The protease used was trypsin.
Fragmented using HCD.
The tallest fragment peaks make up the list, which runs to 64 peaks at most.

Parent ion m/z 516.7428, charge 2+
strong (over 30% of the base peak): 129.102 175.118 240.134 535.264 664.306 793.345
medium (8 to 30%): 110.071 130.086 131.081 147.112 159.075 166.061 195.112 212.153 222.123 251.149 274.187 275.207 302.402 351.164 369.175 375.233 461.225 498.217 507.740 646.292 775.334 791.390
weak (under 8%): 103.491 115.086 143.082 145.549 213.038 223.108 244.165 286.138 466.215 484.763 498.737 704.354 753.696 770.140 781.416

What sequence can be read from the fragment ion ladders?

The 2+ precursor ion, m/z 516.7428, has neutral mass 1031.471 Da.

y ions, from the C-terminus, starting at water plus a proton (19.018):
y1 175.118: +156.100 = R
y2 274.187: +99.069 = V
y3 375.233: +101.046 = T
y4 535.264: +160.031 = C(+57.02)
y5 664.306: +129.042 = E
y6 793.345: +129.039 = E
Final y -> MH+: 239.13 = a gap, not read here

Beginning at a proton (1.007), read the b ions from the N-terminus:
b ion 240.134: +239.127 = a gap, not read here
b ion 369.175: +129.041 = E
b ion 498.217: +129.042 = E

What the steps support is [239.127]EEC[Carbamidomethyl]TVR; they leave the rest open.

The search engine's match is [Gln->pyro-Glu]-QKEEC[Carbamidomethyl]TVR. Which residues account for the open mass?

[Gln->pyro-Glu]-QK accounts for the 239.127 gap (calc. 239.127).
Peptide mass: 1031.471 Da (calculated).

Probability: 0.99
Fragment annotation: 175.12 is y1, 222.12 is b2-H2O, 223.11 is b2-NH3, 240.13 is b2, 274.19 is y2, 351.16 is b3-H2O, 369.18 is b3, 375.23 is y3, 461.23 is y7++, 498.22 is b4, 507.74 is precursor-H2O++, 535.26 is y4, 646.29 is y5-H2O, 664.31 is y5, 775.33 is y6-H2O, 793.35 is y6